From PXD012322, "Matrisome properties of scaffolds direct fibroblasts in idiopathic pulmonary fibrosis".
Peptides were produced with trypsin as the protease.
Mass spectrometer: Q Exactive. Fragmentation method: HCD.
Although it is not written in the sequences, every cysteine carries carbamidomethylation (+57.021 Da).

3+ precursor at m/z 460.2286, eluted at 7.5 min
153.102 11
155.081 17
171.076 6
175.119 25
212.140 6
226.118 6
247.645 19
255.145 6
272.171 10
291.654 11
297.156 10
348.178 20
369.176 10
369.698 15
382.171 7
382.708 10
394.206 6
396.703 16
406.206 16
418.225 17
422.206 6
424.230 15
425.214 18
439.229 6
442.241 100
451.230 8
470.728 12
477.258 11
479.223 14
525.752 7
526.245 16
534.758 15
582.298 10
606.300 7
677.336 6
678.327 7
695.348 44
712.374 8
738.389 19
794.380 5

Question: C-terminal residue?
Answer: It is arginine (R).

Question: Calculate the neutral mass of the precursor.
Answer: 1377.664 Da, obtained as 3 × (m/z − 1.00728).

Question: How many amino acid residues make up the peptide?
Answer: The peptide is 11 residues long.

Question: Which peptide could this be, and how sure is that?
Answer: [-17.0265]-QAKQESTEYRR, 99%

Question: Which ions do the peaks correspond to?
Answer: 155.08: a2; 175.12: y1; 247.65: y3^2; 406.21: y6^2; 422.21: b4-NH3; 439.23: b4; 470.73: y7^2; 477.26: y3-NH3; 525.75: y8-H2O^2; 526.25: y8-NH3^2; 534.76: y8^2; 606.30: y4-NH3; 794.38: y6-NH3

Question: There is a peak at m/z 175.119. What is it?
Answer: For m/z 175.119, the assignment is y1: the last residue (R), charge 1+.

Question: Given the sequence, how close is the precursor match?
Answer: Theoretical m/z 460.2285; mass error +0.2 ppm.

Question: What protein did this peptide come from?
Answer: Vimentin (VIM, P08670), residues 311 to 321.